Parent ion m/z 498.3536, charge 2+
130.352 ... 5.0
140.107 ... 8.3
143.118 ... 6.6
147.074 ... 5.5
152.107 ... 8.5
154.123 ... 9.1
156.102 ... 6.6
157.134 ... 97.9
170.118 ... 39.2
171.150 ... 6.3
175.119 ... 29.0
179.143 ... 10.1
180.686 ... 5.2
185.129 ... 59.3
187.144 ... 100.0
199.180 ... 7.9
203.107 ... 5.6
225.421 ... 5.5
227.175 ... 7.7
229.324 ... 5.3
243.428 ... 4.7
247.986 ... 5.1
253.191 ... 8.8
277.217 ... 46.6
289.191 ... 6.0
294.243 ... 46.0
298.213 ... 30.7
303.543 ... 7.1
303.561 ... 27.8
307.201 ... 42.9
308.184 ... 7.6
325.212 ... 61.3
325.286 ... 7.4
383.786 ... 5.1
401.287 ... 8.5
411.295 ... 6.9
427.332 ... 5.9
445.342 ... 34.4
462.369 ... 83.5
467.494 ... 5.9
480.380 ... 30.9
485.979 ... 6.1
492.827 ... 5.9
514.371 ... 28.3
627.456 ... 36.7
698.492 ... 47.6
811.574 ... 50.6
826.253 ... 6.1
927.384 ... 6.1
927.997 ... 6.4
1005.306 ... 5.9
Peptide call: ALLALLLLR, 0.99
Modifications: none | Chemical formula: C48H90N12O10 | Calculated monoisotopic mass: 994.6903 Da | Mass error: +2.4 ppm | Intensity explained: 36% | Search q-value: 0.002 | Protein: Complement C3 (C3, A0A9L0RG95) | Taxon: Equus caballus | Order not fixed by the main ion series: A1-L2
Fragment ions: a2+ (157.134), y1+ (175.119), b2+ (185.129), b3+ (298.213), y3+ (401.287), int(LLAL) (411.295), y4+ (514.371), y5+ (627.456), y6+ (698.492), y7+ (811.574)

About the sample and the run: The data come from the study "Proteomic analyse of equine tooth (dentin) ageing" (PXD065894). The sample is from Equus caballus. Recorded for this sample: material: dentin. The protease here was trypsin. The mass spectrometer used for acquisition was Q Exactive HF.